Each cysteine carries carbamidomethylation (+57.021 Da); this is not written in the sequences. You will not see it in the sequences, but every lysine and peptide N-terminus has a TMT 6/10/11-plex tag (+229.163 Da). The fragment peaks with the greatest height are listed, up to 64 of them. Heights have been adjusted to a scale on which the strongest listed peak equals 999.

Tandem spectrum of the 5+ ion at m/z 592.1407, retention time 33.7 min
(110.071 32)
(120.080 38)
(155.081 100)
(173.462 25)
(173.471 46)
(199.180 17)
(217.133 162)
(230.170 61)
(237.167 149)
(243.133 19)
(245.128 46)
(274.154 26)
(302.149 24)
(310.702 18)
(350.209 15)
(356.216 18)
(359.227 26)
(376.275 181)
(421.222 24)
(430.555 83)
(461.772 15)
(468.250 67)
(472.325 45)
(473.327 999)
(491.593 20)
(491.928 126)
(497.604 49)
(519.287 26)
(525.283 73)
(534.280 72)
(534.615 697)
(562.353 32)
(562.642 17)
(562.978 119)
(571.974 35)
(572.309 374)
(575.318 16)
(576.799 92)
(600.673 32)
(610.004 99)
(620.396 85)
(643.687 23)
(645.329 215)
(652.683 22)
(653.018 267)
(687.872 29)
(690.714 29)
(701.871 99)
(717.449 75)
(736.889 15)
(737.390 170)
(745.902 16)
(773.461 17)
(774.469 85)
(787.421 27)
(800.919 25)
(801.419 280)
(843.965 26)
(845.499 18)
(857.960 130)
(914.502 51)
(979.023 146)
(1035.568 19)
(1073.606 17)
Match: YGKDDDHIAQIIELLGPFPK (confidence 99%)
Error: -0.2 ppm; Cleavages seen: 16 of 19; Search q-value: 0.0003; Protein: non-specific serine/threonine protein kinase (CTHT_0004130, G0RZT6); Location: 436-455; Order taken from the database: Y1-D4
Ion assignments: 110.071 imm H, 120.080 imm F, 155.081 internal GP, 217.133 internal PF-CO, 230.170 cleaved tag, 237.167 y2++, 243.133 internal IE, 245.128 internal PF, 302.149 internal GPF, 310.702 y3++, 356.216 internal IIE, 359.227 y4++, 376.275 y1+, 430.555 b7+++, 461.772 b4++, 468.250 b8+++, 473.327 y2+, 491.928 b9+++, 519.287 b5++, 534.615 b10+++, 572.309 b11+++, 576.799 b6++, 610.004 b12+++, 620.396 y3+, 645.329 b7++, 653.018 b13+++, 690.714 b14+++, 701.871 b8++, 717.449 y4+, 737.390 b9++, 774.469 y5+, 801.419 b10++, 857.960 b11++, 914.502 b12++, 979.023 b13++, 1035.568 b14++

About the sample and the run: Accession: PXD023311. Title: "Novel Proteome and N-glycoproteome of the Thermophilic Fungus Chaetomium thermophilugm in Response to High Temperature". Organism of origin: Thermochaetoides thermophila. Sample details: strain: CGMCC 3.17990; material: mycelium; medium: CCM medium; time: 3 days growth; temperature: 30, 50 and 55 °C mixed in one TMT set; fraction: 13. Proteins were digested with trypsin. The fragmentation method was HCD, and the measurements were made on Q Exactive Plus.